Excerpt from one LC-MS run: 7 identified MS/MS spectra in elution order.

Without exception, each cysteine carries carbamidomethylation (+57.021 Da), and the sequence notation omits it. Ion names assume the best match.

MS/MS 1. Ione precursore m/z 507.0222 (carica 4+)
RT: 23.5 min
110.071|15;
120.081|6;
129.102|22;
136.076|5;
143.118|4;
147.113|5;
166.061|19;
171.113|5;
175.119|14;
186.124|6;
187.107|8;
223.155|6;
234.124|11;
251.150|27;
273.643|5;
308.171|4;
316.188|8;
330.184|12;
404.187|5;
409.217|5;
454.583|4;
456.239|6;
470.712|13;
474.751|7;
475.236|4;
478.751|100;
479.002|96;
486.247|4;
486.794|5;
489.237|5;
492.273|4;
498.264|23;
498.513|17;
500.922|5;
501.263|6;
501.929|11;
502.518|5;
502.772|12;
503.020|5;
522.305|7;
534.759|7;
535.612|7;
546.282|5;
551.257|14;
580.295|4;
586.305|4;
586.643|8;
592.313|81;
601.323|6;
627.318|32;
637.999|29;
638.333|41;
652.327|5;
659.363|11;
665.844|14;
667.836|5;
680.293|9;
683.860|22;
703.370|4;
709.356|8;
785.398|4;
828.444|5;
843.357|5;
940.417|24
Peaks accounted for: y1 = 175.119, y3 = 404.187, y4 = 551.257, y5 = 680.293, y6 = 843.357, y7 = 940.417, y7^2 = 470.712, y8^2 = 534.759, y10^2 = 627.318, y11^2 = 683.860, y11^3 = 456.239, y12^3 = 501.929, y13^3 = 535.612, y15^3 = 592.313, y16^3 = 637.999, y16^4 = 478.751, b2 = 251.150, b3 = 308.171, b5 = 522.305, b6 = 659.363, b6^2 = 330.184, b13^3 = 492.273, a2 = 223.155, precursor-H2O^4 = 502.518, int. GL-CO = 143.118, int. GL = 171.113, int. GK = 186.124, int. HGLT = 409.217, immonium H = 110.071, immonium F = 120.081, immonium Y = 136.076, y16^4 13C = 479.002, precursor-H2O^4 13C = 502.772, precursor-H2O^4 13C2 = 503.020, y16^3 13C = 638.333
Proposed peptides:
1) IHGLTHIGKKPYEFNDR [99%]
Calculated mass: 2024.0592 Da
Mass error: +0.2 ppm
Intensity explained: 74%

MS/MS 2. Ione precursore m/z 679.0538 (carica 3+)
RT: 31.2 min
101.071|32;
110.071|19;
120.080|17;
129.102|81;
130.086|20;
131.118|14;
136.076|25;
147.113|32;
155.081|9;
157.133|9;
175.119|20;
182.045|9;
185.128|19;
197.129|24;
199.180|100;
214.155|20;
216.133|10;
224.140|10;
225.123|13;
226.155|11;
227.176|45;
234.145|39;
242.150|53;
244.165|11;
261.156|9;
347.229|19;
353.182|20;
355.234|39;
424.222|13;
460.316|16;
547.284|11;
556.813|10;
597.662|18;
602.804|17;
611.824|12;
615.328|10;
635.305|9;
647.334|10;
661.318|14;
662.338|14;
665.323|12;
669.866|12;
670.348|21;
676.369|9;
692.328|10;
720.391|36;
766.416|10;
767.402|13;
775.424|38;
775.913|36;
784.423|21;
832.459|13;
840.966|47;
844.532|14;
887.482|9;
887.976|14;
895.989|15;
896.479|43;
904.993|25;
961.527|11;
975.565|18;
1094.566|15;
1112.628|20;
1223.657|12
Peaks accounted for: y1 = 147.113, y2 = 234.145, y3 = 347.229, y4 = 460.316, y7 = 844.532, y8 = 975.565, y9 = 1112.628, y9^2 = 556.813, y12^2 = 720.391, y13^2 = 784.423, y14^2 = 840.966, y15^2 = 904.993, y16^2 = 961.527, b2 = 227.176, b3 = 355.234, y1-H2O = 129.102, y1-NH3 = 130.086, y2-H2O = 216.133, y10-NH3 = 1223.657, y11-NH3^2 = 676.369, y13-H2O^2 = 775.424, y13-NH3^2 = 775.913, y14-NH3^2 = 832.459, y15-H2O^2 = 895.989, y15-NH3^2 = 896.479, a2 = 199.180, int. LQ-CO = 214.155, int. LQ = 242.150, immonium Q = 101.071, immonium H = 110.071
Proposed peptides:
1) ILQLQAQQHMQKQLLSK [99%]
Calculated mass: 2034.1408 Da
Mass error: -0.6 ppm
Intensity explained: 66%

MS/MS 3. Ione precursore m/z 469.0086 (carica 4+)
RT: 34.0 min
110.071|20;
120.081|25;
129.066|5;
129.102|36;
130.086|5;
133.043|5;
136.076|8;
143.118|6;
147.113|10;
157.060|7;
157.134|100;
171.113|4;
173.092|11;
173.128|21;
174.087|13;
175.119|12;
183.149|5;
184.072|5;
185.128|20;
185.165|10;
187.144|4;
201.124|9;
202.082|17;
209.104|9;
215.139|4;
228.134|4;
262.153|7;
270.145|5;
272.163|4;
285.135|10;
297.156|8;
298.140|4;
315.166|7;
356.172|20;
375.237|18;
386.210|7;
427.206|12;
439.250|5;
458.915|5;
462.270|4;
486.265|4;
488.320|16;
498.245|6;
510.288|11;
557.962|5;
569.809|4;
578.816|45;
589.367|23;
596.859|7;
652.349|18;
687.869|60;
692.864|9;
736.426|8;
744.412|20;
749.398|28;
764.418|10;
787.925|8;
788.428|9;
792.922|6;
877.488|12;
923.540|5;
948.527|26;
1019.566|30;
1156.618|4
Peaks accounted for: y1 = 175.119, y2 = 262.153, y3 = 375.237, y4 = 488.320, y5 = 589.367, y6 = 749.398, y7 = 877.488, y7^2 = 439.250, y8 = 948.527, y9 = 1019.566, y9^2 = 510.288, y10 = 1156.618, y10^2 = 578.816, y11^2 = 652.349, y12^2 = 687.869, y12^3 = 458.915, y13^2 = 744.412, y14^2 = 787.925, b2 = 185.128, y10-H2O^2 = 569.809, a2 = 157.134, int. SI-CO = 173.128, int. NS-CO = 174.087, int. NS-H2O = 184.072, int. TL-CO = 187.144, int. SI = 201.124, int. NS = 202.082, int. HA = 209.104, int. TL = 215.139, int. IN = 228.134, int. FH = 285.135, int. INS-H2O = 297.156, int. INS = 315.166, int. AFH = 356.172, int. AFHA = 427.206, immonium H = 110.071, immonium F = 120.081, immonium C(cam) = 133.043, y14^2 13C = 788.428
Proposed peptides:
1) AINSIAFHAAKCTLISR [99%]
Calculated mass: 1872.0040 Da
Mass error: +0.7 ppm
Intensity explained: 78%

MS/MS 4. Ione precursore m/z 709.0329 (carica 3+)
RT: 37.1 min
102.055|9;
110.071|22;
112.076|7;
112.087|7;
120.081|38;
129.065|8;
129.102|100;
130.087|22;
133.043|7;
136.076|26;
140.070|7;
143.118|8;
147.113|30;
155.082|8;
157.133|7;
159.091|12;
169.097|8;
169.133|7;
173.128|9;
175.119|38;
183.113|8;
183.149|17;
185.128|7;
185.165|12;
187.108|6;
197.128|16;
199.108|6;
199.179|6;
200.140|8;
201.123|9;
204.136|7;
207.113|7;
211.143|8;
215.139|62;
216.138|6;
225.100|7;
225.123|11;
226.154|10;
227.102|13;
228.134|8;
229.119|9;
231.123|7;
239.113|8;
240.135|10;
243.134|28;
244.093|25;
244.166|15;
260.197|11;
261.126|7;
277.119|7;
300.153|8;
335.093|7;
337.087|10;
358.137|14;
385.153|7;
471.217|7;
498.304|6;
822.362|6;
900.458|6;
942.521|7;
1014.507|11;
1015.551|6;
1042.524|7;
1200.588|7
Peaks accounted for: y1 = 147.113, y2 = 260.197, y4 = 498.304, y7 = 900.458, y8 = 1014.507, y9 = 1200.588, b2 = 243.134, y1-H2O = 129.102, y1-NH3 = 130.087, b2-H2O = 225.123, a1 = 102.055, a2 = 215.139, int. DQN = 358.137, int. DQNL = 471.217, immonium H = 110.071, immonium C(cam) = 133.043, immonium W = 159.091
Proposed peptides:
1) ELLVDQNLWNNCKHTLK [90%]
Calculated mass: 2124.0786 Da
Mass error: -0.8 ppm
Intensity explained: 43%

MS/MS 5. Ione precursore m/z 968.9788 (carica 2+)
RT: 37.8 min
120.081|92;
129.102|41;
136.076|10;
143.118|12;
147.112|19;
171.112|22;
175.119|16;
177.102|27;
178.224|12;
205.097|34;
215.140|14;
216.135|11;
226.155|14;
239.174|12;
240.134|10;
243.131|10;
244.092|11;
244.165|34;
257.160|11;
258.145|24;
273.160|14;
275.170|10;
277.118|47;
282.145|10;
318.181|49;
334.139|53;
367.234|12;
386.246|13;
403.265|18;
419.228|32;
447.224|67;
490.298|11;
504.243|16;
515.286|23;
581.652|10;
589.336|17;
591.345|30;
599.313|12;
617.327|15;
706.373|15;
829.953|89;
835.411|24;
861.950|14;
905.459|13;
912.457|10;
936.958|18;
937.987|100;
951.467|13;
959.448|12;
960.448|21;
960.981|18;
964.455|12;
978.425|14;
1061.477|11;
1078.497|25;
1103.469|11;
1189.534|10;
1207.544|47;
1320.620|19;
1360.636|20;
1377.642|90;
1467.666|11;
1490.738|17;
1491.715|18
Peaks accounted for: y1 = 147.112, y2 = 275.170, y3 = 403.265, y4 = 490.298, y5 = 591.345, y6 = 706.373, y7 = 835.411, y8 = 964.455, y9 = 1078.497, y10 = 1207.544, y11 = 1320.620, y12 = 1377.642, y13 = 1490.738, b2 = 171.112, b3 = 318.181, b4 = 447.224, b6 = 617.327, y1-H2O = 129.102, y2-H2O = 257.160, y2-NH3 = 258.145, y9-NH3 = 1061.477, y10-H2O = 1189.534, y12-NH3 = 1360.636, b6-H2O = 599.313, a2 = 143.118, a4 = 419.228, a6 = 589.336, int. GF-CO = 177.102, int. GF = 205.097, int. EI-CO = 215.140, int. SK = 216.135, int. EI = 243.131, int. EN = 244.092, int. FE = 277.118, int. GFE = 334.139, immonium F = 120.081
Proposed peptides:
1) IGFEIGIENEEDTSKQK [99%]
Calculated mass: 1935.9426 Da
Mass error: +0.3 ppm
Intensity explained: 63%

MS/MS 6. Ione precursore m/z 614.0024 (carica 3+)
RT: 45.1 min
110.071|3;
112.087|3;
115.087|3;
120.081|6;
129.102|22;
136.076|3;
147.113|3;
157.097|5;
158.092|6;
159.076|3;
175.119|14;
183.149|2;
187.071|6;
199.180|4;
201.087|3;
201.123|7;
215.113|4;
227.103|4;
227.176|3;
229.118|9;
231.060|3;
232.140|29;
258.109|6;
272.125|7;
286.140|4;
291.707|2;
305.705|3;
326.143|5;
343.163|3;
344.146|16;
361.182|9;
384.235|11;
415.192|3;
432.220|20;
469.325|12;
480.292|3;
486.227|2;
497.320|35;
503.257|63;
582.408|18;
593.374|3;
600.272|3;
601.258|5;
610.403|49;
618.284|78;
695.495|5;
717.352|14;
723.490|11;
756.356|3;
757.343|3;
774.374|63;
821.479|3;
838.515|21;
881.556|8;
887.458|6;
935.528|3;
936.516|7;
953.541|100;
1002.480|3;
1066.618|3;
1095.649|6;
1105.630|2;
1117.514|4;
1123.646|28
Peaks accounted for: y1 = 175.119, y2 = 232.140, y3 = 361.182, y4 = 432.220, y5 = 503.257, y6 = 618.284, y7 = 717.352, y8 = 774.374, y9 = 887.458, y10 = 1002.480, y11 = 1117.514, b3 = 384.235, b4 = 497.320, b5 = 610.403, b5^2 = 305.705, b6 = 723.490, b7 = 838.515, b8 = 953.541, b9 = 1066.618, b10 = 1123.646, y1-NH3 = 158.092, y2-NH3 = 215.113, y4-NH3 = 415.192, y5-NH3 = 486.227, y6-H2O = 600.272, y6-NH3 = 601.258, y8-H2O = 756.356, y8-NH3 = 757.343, b2-NH3^2 = 120.081, b4-NH3 = 480.292, b5-NH3 = 593.374, b8-H2O = 935.528, b8-NH3 = 936.516, b10-H2O = 1105.630, a4 = 469.325, a5 = 582.408, a6 = 695.495, a10 = 1095.649, int. GV-CO = 129.102, int. GV = 157.097, int. DA-CO = 159.076, int. DA = 187.071, int. LI-CO = 199.180, int. AE = 201.087, int. LD-CO = 201.123, int. LI = 227.176, int. LD = 229.118, int. DD = 231.060, int. DAA = 258.109, int. GVD = 272.125, int. DLG = 286.140, int. GVDA = 343.163, int. LDD = 344.146, immonium R-NH3 = 112.087
Proposed peptides:
1) RVQLILDDLGVDAAEGR [99%]
Calculated mass: 1838.9850 Da
Mass error: +0.2 ppm
Intensity explained: 95%

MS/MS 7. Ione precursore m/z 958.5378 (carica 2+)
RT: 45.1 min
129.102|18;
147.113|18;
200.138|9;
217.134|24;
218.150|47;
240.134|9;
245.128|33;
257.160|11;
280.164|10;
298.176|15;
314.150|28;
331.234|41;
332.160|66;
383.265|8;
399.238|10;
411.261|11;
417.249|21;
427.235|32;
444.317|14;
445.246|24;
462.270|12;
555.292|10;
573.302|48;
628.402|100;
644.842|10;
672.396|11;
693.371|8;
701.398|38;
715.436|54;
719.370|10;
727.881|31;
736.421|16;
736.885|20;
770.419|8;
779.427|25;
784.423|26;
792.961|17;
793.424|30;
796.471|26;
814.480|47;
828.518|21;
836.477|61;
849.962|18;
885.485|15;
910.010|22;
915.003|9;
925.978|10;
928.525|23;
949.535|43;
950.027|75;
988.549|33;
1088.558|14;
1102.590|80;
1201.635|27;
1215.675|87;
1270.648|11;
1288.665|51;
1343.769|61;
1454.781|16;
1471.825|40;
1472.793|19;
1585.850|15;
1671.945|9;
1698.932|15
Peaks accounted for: y1 = 147.113, y2 = 218.150, y3 = 331.234, y4 = 444.317, y6 = 628.402, y7 = 715.436, y8 = 828.518, y9 = 988.549, y10 = 1102.590, y11 = 1215.675, y12 = 1343.769, y12^2 = 672.396, y13 = 1471.825, y13^2 = 736.421, y14^2 = 792.961, y15 = 1671.945, y15^2 = 836.477, y16^2 = 910.010, b2 = 245.128, b3 = 332.160, b4 = 445.246, b5 = 573.302, b6 = 701.398, b7 = 814.480, b8 = 928.525, b9 = 1088.558, b10 = 1201.635, b11 = 1288.665, b11^2 = 644.842, b12^2 = 693.371, b13^2 = 736.885, b14 = 1585.850, b14^2 = 793.424, b15 = 1698.932, b15^2 = 849.962, b16^2 = 885.485, y1-H2O = 129.102, y2-H2O = 200.138, b3-H2O = 314.150, b4-H2O = 427.235, b5-H2O = 555.292, b7-H2O = 796.471, b13-H2O^2 = 727.881, b14-H2O^2 = 784.423, a2 = 217.134, a4 = 417.249, precursor-H2O^2 = 949.535, precursor-NH3^2 = 950.027, int. QK = 257.160, int. LSP-H2O = 280.164, int. LSP = 298.176, int. PSLI = 411.261
Proposed peptides:
1) PFSIQKLNCLSPSLIAK [99%]
Calculated mass: 1915.0601 Da
Mass error: +0.5 ppm
Intensity explained: 92%

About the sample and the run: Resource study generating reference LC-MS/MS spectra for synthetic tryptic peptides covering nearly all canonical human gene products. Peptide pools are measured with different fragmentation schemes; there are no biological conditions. Recorded for this sample: run type: standard. The method of fragmentation was HCD. The sample consists of synthetic peptides.